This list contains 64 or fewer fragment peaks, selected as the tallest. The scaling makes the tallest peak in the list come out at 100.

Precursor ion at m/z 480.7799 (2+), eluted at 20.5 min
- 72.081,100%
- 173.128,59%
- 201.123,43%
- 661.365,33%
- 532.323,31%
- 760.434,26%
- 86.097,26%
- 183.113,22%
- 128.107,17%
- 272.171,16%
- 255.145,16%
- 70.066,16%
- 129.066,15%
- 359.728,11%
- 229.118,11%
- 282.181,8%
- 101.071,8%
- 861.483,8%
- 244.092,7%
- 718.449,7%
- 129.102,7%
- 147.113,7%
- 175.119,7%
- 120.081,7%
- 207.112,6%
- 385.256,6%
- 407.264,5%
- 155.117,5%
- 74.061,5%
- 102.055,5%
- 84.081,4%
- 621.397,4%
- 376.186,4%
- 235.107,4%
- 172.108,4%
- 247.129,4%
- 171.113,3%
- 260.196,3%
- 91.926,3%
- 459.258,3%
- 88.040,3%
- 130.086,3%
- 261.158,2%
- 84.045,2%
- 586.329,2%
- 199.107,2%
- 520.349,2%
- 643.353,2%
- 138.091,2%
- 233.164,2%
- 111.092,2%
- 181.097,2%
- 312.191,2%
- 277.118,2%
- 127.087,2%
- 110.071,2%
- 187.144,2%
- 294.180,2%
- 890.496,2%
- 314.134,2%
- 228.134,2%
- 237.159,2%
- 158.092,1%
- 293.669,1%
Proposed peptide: VTVEFIPR, 99%
Monoisotopic mass: 959.5440 Da; Share of listed intensity explained: 74%; Protein: DUF4340 domain-containing protein (Cthe_2709, A3DIX9); Residues: 436-443; Species: Acetivibrio thermocellus
Peak assignments:
70.066,imm. P
72.081,imm. V
74.061,imm. T
84.045,imm. E-H2O
86.097,imm. L/I
102.055,imm. E
120.081,imm. F
158.092,y1-NH3
173.128,a2
175.119,y1
183.113,b2-H2O
201.123,b2
229.118,internal VE
233.164,internal FI-CO
255.145,y2-NH3
261.158,internal FI
272.171,y2
277.118,internal EF
282.181,b3-H2O
376.186,internal VEF
385.256,y3
532.323,y4
643.353,y5-H2O
661.365,y5
760.434,y6
861.483,y7

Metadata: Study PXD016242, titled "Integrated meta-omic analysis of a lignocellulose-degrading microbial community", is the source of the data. Sample details: organism: SEM1b microbial consortium (Ruminiclostridium thermocellum, Coprothermobacter proteolyticus, Methanothermobacter thermautotrophicus and others); material: cells from culture; medium: spruce cellulose medium; time: 18 h. The protein sample was treated with trypsin for digestion. Which instrument and fragmentation? Q Exactive and HCD.